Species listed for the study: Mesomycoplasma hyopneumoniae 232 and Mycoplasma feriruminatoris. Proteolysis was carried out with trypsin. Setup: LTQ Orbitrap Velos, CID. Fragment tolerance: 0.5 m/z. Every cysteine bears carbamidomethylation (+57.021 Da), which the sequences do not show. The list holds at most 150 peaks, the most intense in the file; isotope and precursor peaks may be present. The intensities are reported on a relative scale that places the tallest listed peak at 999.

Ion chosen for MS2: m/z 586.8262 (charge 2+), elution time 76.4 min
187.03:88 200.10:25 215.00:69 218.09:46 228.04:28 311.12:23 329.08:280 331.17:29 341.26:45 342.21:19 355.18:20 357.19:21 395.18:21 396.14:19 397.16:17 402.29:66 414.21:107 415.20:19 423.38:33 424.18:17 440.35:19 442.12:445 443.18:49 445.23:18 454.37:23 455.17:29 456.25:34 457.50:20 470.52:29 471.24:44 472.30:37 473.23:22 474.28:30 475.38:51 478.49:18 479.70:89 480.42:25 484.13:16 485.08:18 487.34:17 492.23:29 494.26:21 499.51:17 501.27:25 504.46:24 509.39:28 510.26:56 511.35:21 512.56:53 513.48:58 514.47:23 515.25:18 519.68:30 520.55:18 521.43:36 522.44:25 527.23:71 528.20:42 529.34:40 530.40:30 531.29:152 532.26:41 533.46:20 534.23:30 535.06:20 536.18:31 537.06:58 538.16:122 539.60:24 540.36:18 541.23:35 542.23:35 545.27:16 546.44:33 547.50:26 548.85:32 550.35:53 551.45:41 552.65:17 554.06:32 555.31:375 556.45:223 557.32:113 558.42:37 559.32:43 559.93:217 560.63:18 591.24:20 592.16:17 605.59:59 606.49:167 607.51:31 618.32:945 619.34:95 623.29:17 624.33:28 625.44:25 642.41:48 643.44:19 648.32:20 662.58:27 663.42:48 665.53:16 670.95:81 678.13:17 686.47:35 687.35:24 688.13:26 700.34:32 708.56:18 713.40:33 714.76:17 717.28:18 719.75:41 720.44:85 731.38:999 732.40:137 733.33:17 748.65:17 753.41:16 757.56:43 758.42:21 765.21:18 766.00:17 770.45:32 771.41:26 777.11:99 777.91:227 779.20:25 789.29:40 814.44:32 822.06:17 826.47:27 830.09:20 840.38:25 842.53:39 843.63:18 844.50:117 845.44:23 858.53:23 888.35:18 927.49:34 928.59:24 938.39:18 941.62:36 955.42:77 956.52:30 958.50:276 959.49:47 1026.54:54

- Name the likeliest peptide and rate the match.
  DVNLISEAIAK - firm, 99%

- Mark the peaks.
  218.09: y(2) | 331.17: y(3) | 402.29: y(4) | 531.29: y(5) | 618.32: y(6) | 731.38: y(7) | 844.50: y(8) | 958.50: y(9) | 479.70: y(9)(2+) | 215.00: b(2) | 329.08: b(3) | 442.12: b(4) | 555.31: b(5) | 955.42: b(9) | 1026.54: b(10) | 200.10: y(2)-H2O | 713.40: y(7)-H2O | 826.47: y(8)-H2O | 311.12: b(3)-H2O | 538.16: b(5)-NH3 | 624.33: b(6)-H2O | 187.03: a(2) | 414.21: a(4) | 443.18: b(4) M+1 | 532.26: y(5) M+1 | 619.34: y(6) M+1 | 732.40: y(7) M+1 | 845.44: y(8) M+1 | 956.52: b(9) M+1 | 959.49: y(9) M+1

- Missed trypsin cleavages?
  The peptide contains none.